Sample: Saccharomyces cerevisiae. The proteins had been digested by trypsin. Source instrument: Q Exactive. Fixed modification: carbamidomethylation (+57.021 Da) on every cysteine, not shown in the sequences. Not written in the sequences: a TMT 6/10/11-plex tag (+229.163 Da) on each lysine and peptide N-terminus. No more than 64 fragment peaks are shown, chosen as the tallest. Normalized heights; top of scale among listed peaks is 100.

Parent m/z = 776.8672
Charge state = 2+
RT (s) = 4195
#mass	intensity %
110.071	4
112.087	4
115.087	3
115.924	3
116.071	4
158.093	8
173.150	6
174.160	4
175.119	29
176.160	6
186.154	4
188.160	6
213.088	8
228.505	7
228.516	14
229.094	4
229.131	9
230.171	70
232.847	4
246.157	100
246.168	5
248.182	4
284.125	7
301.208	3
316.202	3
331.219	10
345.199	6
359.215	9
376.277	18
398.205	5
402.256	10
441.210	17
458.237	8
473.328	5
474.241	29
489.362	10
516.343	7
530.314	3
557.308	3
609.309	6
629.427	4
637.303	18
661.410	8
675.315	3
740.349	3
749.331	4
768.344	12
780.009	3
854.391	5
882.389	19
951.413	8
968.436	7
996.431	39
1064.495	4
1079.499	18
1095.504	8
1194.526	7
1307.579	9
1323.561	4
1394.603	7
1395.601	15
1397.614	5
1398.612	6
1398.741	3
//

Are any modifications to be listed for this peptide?
Modifications to report: none.

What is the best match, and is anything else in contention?
EDYMNNVPDAR, probability 99%

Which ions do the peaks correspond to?
175.12: y_1, 246.16: y_2, 458.24: y_4, 557.31: y_5, 1079.50: y_9, 1194.53: y_10, 359.22: b_1, 474.24: b_2, 637.30: b_3, 768.34: b_4, 882.39: b_5, 996.43: b_6, 1095.50: b_7, 1307.58: b_9, 158.09: y_1-NH3, 229.13: y_2-NH3, 441.21: y_4-NH3, 331.22: a_1, 609.31: a_3, 740.35: a_4, 854.39: a_5, 968.44: a_6, 213.09: internal PD, 229.09: internal NN, 284.13: internal PDA, 112.09: Imm-R-NH3, 230.17: intact tag

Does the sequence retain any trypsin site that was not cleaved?
No.

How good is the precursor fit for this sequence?
theoretical_mz=776.8668; error=+0.5 ppm.

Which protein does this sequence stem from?
Exportin-1 (CRM1, P30822), residues 797 to 807.

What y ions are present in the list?
y1, y2, y4, y5, y9 and y10.